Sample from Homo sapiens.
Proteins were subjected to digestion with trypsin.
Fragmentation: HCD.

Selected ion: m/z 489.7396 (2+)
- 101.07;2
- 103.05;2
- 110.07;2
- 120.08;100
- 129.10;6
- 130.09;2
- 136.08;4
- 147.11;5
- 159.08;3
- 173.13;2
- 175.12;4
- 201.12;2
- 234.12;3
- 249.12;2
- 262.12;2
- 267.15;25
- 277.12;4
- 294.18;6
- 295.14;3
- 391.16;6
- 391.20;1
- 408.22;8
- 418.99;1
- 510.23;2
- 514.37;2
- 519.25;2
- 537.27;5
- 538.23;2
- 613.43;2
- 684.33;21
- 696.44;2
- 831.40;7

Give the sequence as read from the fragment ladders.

Precursor record: m/z 489.7396 | charge 2+ | neutral mass 977.465 Da.

y series read C-terminus first; origin at water plus a proton (19.018):
y1 147.11: +128.09 = K
y2 294.18: +147.07 = F
y3 408.22: +114.04 = N
y4 537.27: +129.05 = E
y5 684.33: +147.06 = F
y6 831.40: +147.07 = F
Interval from the last y ion to the full peptide (MH+): 147.07 = F

Answer: the peptide is FFFENFK, with calculated mass 977.465 Da.

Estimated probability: 0.99
Peak assignments: 120.08 = immonium F | 129.10 = y1-H2O+ | 130.09 = y1-NH3+ | 147.11 = y1+ | 234.12 = int NF-CO | 249.12 = int FE-CO | 262.12 = int NF | 267.15 = a2+ | 277.12 = int FE | 294.18 = y2+ | 295.14 = b2+ | 391.20 = y3-NH3+ | 408.22 = y3+ | 519.25 = y4-H2O+ | 537.27 = y4+ | 684.33 = y5+ | 831.40 = y6+